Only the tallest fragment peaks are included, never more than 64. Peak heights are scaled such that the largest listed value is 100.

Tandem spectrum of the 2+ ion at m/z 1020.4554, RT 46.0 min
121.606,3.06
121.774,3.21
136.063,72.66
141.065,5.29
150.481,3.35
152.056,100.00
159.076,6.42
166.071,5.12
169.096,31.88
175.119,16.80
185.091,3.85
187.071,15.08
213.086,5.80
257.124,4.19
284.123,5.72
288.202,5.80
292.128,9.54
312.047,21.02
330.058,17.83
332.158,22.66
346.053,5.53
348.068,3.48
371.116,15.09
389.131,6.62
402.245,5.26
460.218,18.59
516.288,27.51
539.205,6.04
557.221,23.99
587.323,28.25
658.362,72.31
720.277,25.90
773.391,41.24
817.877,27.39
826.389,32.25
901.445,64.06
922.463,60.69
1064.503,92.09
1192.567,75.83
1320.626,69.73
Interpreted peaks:
| m/z | ion |
|---|---|
| 1064.503 | y9 |
| 1192.567 | y10 |
| 658.362 | y6 |
| 1320.626 | y11 |
| 901.445 | y8 |
| 773.391 | y7 |
| 826.389 | y14++ |
| 169.096 | int(PA) |
| 587.323 | y5 |
| 516.288 | y4 |
| 817.877 | y14-NH3++ |
| 720.277 | b7 |
| 557.221 | b6 |
| 332.158 | int(PAY) |
| 460.218 | int(PAYQ) |
| 175.119 | y1 |
| 371.116 | b4-H2O |
| 187.071 | b2 |
| 292.128 | int(YQ) |
| 389.131 | b4 |
| 159.076 | a2 |
| 539.205 | b6-H2O |
| 213.086 | int(DP) |
| 288.202 | y2 |
| 284.123 | int(DPA) |
| 402.245 | y3 |
| 257.124 | int(QQ) |
| 185.091 | int(DP-CO) |
Possible peptides:
1. GESDPAYQQYQDAANNLR	0.99
Modifications: none | Calculated mass: 2038.8981 Da | Error: -0.9 ppm | Cleavages seen: 14 of 17 | Protein match: Protein disulfide-isomerase A4 (PDIA4, P13667) | Location: 314-331 | Taxon: Homo sapiens | Measured neutral mass: 2038.896 Da | Residues the ladder does not order: G1-E2, S3-D4, P5-A6

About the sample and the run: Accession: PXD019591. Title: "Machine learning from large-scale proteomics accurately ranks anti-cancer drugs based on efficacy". The sample analysed here came from Homo sapiens. Recorded for this sample: material: cancer cell line. Enzyme used for proteolysis: trypsin. For these measurements the instrument was Q Exactive Plus.